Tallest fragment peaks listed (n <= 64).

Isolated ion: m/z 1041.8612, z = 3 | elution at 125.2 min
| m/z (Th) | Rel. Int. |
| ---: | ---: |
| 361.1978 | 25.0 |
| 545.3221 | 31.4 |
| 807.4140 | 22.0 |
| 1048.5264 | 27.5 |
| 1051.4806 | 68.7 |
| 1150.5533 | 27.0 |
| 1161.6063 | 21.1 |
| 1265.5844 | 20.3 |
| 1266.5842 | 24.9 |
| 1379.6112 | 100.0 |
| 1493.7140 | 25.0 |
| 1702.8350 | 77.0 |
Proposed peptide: TPGHNPLM(+15.99)LALTGTPLINDVEDFDAIWR with an M+1 precursor (confidence 90%)
Modifications: oxidation on M8 | Monoisotopic mass: 3121.5543 Da | Intensity explained: 95% | Bonds covered: 10 of 27
Peak annotations:
y2: 361.1978
y4: 545.3221
y6: 807.4140
y8: 1051.4806
y9: 1150.5533
y10: 1265.5844
y11: 1379.6112
y14: 1702.8350
b10: 1048.5264
b11: 1161.6063
y10 isotope: 1266.5842

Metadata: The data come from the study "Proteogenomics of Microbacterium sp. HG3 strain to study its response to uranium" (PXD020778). The specimen is from Microbacterium sp. Sample conditions: strain: HG3. The protein sample was treated with trypsin for digestion. Spectra were acquired on Q Exactive HF.